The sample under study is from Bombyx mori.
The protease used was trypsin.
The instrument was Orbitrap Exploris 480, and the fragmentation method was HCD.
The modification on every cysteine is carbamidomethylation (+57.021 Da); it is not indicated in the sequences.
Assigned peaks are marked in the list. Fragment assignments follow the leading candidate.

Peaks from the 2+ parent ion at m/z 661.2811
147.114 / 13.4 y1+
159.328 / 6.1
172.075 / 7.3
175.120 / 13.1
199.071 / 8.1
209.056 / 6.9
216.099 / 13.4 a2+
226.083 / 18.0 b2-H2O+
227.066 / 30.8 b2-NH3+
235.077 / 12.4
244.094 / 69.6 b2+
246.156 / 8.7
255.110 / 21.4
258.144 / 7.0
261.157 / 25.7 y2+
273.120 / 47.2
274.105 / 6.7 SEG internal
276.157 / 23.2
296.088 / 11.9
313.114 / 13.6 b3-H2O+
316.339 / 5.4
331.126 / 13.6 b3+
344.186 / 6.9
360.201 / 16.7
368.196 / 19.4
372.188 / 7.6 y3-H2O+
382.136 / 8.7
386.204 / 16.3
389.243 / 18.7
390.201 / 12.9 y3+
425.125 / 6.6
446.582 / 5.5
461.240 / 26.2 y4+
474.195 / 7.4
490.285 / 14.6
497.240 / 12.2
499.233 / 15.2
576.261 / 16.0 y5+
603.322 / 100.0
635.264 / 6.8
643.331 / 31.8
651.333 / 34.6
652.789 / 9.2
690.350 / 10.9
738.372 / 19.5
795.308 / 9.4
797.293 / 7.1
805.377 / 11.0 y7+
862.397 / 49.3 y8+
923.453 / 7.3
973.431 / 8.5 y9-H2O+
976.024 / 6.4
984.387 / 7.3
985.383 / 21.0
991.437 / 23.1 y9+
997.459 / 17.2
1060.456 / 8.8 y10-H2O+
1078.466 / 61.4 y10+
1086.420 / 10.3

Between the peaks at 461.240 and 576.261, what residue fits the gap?
The step is 115.021; aspartate (D) has residue mass 115.027 and matches it.

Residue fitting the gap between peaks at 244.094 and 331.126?
Delta = 87.032; match: serine (S) (residue mass 87.032).

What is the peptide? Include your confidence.
DQSEGTQDAENK, probability 99%

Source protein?
Heat shock protein 20.8 (Hsp20.8A, Q9GN07), residues 175 to 186.

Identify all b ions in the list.
b2 and b3.

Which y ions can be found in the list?
y1, y2, y3, y4, y5, y7, y8, y9 and y10.

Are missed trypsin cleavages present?
None present.